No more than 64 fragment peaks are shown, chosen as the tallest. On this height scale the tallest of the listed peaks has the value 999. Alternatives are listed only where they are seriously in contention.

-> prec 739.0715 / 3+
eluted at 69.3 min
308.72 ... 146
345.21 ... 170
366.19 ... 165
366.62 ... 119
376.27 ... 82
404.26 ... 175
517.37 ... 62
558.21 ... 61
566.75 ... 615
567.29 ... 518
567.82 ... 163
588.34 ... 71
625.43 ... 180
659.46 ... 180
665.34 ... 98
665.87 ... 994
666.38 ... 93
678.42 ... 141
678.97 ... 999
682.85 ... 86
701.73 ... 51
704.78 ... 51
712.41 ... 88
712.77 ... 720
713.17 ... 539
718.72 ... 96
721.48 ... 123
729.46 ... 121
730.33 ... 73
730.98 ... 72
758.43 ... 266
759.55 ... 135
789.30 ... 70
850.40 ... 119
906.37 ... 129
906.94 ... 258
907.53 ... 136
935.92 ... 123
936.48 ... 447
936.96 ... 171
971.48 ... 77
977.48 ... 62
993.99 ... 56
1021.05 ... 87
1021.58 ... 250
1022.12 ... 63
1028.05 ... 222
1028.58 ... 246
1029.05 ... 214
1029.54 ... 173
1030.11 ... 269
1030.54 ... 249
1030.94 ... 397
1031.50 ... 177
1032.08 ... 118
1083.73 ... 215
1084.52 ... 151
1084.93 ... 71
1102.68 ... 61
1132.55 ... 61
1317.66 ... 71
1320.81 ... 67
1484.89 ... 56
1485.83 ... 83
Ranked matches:
1. [+304.2071]-VIAAVPLDGSAADDRDAVR (high)
Modified residues: a TMTpro tag on the N-terminus
Molecular formula: C88[13C]7H160N26[15N]2O32
Share of listed intensity explained: 28%
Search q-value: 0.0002
Organism: Streptomyces formicae
Neutral mass: 2214.193 Da
Order not shown by the fragments: P6-D8, G9-D13, R15-D16, A17-V18
Assignments:
  308.72 y5++
  345.21 y3
  366.19 y6++
  376.27 a1
  404.26 b1
  517.37 b2
  566.75 y11++
  588.34 b3
  659.46 b4
  729.46 y14++
  758.43 b5
  759.55 b5 M+1
  850.40 y17++
  906.94 y18++
  936.48 b16++
  1021.05 b18++
  1083.73 b8
  1132.55 y11
  1484.89 b13

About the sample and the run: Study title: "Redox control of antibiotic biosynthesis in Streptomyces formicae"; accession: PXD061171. Sample from Streptomyces formicae. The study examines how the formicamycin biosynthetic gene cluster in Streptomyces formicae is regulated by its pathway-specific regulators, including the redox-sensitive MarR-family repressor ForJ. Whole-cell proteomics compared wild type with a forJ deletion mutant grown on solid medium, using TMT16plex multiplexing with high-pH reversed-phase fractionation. Recorded for this sample: material: whole-cell biomass; medium: SFM agar; time: 5 days growth. Proteins were subjected to digestion with trypsin. Instrument: Orbitrap Eclipse (fragmentation by CID). Low-resolution MS/MS; allow 0.5 m/z on fragment masses.